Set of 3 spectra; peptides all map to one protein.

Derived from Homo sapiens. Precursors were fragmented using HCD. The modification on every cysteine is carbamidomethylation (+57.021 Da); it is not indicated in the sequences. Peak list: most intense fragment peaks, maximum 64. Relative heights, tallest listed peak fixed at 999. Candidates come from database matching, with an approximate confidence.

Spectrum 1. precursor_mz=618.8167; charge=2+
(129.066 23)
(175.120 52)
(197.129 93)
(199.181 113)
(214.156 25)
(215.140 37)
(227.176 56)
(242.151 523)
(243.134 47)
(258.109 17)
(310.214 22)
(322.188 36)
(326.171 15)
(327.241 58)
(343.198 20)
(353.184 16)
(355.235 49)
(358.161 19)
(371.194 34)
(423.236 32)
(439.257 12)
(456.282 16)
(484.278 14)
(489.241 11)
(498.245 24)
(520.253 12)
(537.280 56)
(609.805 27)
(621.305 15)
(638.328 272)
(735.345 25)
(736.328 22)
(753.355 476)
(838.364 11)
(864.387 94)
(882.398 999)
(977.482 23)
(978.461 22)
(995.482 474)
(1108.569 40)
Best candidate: GALLEDTNTFR
How sure: 0.99
Annotation:
(129.066 23) b2+
(175.120 52) y1+
(197.129 93) none
(199.181 113) internal LL-CO
(214.156 25) a3+
(215.140 37) internal LE-CO
(227.176 56) internal LL
(242.151 523) b3+
(243.134 47) internal LE
(258.109 17) none
(310.214 22) none
(322.188 36) y2+
(326.171 15) none
(327.241 58) a4+
(343.198 20) none
(353.184 16) none
(355.235 49) b4+
(358.161 19) internal LED
(371.194 34) none
(423.236 32) y3+
(439.257 12) none
(456.282 16) a5+
(484.278 14) b5+
(489.241 11) y8-H2O++
(498.245 24) y8++
(520.253 12) y4-NH3+
(537.280 56) y4+
(609.805 27) parent-H2O++
(621.305 15) y5-NH3+
(638.328 272) y5+
(735.345 25) y6-H2O+
(736.328 22) y6-NH3+
(753.355 476) y6+
(838.364 11) none
(864.387 94) y7-H2O+
(882.398 999) y7+
(977.482 23) none
(978.461 22) y8-NH3+
(995.482 474) y8+
(1108.569 40) y9+

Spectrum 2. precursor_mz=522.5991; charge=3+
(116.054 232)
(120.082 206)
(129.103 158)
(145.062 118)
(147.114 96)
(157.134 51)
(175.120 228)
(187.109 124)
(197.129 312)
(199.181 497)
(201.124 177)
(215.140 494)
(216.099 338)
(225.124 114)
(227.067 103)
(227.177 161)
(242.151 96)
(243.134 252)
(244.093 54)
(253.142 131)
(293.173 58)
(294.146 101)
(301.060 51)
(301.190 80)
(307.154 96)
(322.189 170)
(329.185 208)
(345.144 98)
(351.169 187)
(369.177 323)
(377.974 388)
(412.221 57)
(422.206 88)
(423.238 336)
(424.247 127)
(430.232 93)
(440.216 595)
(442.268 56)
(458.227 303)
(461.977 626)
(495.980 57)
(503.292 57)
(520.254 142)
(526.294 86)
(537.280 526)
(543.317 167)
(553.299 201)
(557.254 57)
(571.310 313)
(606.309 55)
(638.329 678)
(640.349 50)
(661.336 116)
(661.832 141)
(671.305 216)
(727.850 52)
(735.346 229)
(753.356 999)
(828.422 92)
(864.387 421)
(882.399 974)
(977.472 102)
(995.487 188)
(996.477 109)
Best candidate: ELSGALLEDTNTFR
How sure: 0.99
Annotation:
(116.054 232) none
(120.082 206) imm F
(129.103 158) none
(145.062 118) internal SG
(147.114 96) none
(157.134 51) none
(175.120 228) y1+
(187.109 124) none
(197.129 312) none
(199.181 497) internal LL-CO
(201.124 177) internal LS
(215.140 494) a2+
(216.099 338) internal TN
(225.124 114) b2-H2O+
(227.067 103) none
(227.177 161) internal LL
(242.151 96) internal GAL
(243.134 252) b2+
(244.093 54) none
(253.142 131) none
(293.173 58) none
(294.146 101) none
(301.060 51) none
(301.190 80) none
(307.154 96) none
(322.189 170) y2+
(329.185 208) internal LSGA
(345.144 98) none
(351.169 187) none
(369.177 323) b4-H2O+
(377.974 388) none
(412.221 57) none
(422.206 88) none
(423.238 336) y3+
(424.247 127) none
(430.232 93) a5+
(440.216 595) b5-H2O+
(442.268 56) none
(458.227 303) b5+
(461.977 626) none
(495.980 57) none
(503.292 57) none
(520.254 142) y4-NH3+
(526.294 86) none
(537.280 526) y4+
(543.317 167) a6+
(553.299 201) b6-H2O+
(557.254 57) none
(571.310 313) b6+
(606.309 55) none
(638.329 678) y5+
(640.349 50) none
(661.336 116) none
(661.832 141) none
(671.305 216) none
(727.850 52) none
(735.346 229) y6-H2O+
(753.356 999) y6+
(828.422 92) none
(864.387 421) y7-H2O+
(882.399 974) y7+
(977.472 102) y8-H2O+
(995.487 188) y8+
(996.477 109) none

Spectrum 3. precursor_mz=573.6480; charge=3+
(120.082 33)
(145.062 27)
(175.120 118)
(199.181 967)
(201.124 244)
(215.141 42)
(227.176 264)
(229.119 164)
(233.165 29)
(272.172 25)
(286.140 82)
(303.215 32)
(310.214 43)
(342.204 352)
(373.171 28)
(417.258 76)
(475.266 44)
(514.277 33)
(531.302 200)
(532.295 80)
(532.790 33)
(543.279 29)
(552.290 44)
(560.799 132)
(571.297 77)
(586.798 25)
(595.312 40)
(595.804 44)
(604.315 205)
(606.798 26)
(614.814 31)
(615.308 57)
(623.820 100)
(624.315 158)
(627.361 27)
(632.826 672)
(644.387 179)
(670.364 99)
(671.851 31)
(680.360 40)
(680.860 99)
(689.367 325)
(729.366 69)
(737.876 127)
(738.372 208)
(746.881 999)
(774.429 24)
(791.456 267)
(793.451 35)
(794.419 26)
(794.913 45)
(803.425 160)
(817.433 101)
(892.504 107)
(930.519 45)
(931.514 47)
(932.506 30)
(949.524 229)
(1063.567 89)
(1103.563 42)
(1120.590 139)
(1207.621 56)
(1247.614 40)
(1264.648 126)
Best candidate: IIDLGSGNGTFLNNKR
How sure: 0.99
Annotation:
(120.082 33) imm F
(145.062 27) internal GS
(175.120 118) y1+
(199.181 967) a2+
(201.124 244) internal ID-CO
(215.141 42) none
(227.176 264) b2+
(229.119 164) internal ID
(233.165 29) none
(272.172 25) none
(286.140 82) internal DLG
(303.215 32) y2+
(310.214 43) none
(342.204 352) b3+
(373.171 28) internal DLGS
(417.258 76) y3+
(475.266 44) y8++
(514.277 33) y4-NH3+
(531.302 200) y4+
(532.295 80) none
(532.790 33) none
(543.279 29) none
(552.290 44) y10-NH3++
(560.799 132) y10++
(571.297 77) none
(586.798 25) none
(595.312 40) y11-H2O++
(595.804 44) y11-NH3++
(604.315 205) y11++
(606.798 26) none
(614.814 31) none
(615.308 57) none
(623.820 100) y12-H2O++
(624.315 158) y12-NH3++
(627.361 27) y5-NH3+
(632.826 672) y12++
(644.387 179) y5+
(670.364 99) none
(671.851 31) none
(680.360 40) y13-H2O++
(680.860 99) y13-NH3++
(689.367 325) y13++
(729.366 69) none
(737.876 127) y14-H2O++
(738.372 208) y14-NH3++
(746.881 999) y14++
(774.429 24) y6-NH3+
(791.456 267) y6+
(793.451 35) none
(794.419 26) y15-H2O++
(794.913 45) y15-NH3++
(803.425 160) y15++
(817.433 101) none
(892.504 107) y7+
(930.519 45) none
(931.514 47) y8-H2O+
(932.506 30) y8-NH3+
(949.524 229) y8+
(1063.567 89) y9+
(1103.563 42) y10-NH3+
(1120.590 139) y10+
(1207.621 56) y11+
(1247.614 40) y12-NH3+
(1264.648 126) y12+

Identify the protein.
Smad nuclear-interacting protein 1 (SNIP1, Q8TAD8).

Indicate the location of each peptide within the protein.
ELSGALLEDTNTFR (227-240), GALLEDTNTFR (230-240), IIDLGSGNGTFLNNKR (328-343).

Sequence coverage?
8% of the protein: 30 of 396 residues.